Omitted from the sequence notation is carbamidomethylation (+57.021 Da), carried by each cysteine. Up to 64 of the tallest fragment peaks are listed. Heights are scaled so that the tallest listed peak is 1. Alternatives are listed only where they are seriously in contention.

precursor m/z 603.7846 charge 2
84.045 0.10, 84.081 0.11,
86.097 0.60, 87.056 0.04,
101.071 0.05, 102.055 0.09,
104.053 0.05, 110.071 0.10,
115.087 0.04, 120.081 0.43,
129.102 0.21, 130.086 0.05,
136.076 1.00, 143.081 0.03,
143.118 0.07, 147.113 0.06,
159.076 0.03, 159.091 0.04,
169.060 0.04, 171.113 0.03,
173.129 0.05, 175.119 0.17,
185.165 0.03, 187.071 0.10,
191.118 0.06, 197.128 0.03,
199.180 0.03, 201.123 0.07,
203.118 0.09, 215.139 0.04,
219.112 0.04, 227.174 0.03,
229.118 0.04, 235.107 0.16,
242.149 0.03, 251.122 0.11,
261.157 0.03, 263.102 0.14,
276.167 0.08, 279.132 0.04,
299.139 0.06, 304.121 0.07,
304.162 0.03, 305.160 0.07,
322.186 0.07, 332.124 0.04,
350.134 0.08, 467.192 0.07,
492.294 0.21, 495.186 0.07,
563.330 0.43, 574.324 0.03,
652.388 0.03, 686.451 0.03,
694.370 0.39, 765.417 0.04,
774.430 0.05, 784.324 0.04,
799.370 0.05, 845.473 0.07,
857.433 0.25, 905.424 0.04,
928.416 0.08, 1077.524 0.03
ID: EGYYMAGIFR
Estimated confidence: 0.99
Mods: none | Formula: C56H79N13O15S | Mass error: +0.6 ppm
Assignments: 84.05 is E-H2O immonium, 86.10 is L/I immonium, 102.06 is a1, 104.05 is M immonium, 120.08 is F immonium, 136.08 is Y immonium, 143.12 is int GI-CO, 159.08 is a2, 169.06 is b2-H2O, 171.11 is int GI, 175.12 is y1, 187.07 is b2, 242.15 is int AGI, 305.16 is y2-NH3, 322.19 is y2, 332.12 is b3-H2O, 350.13 is b3, 492.29 is y4, 495.19 is b4-H2O, 563.33 is y5, 694.37 is y6, 857.43 is y7, 1077.52 is y9

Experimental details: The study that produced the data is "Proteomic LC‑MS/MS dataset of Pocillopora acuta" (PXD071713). Origin (species): Pocillopora acuta. The sample: material: whole larvae (pool of 10); time: stage 4 settler. Proteolytic enzyme: trypsin. Instrument: Q Exactive HF; fragmentation: HCD.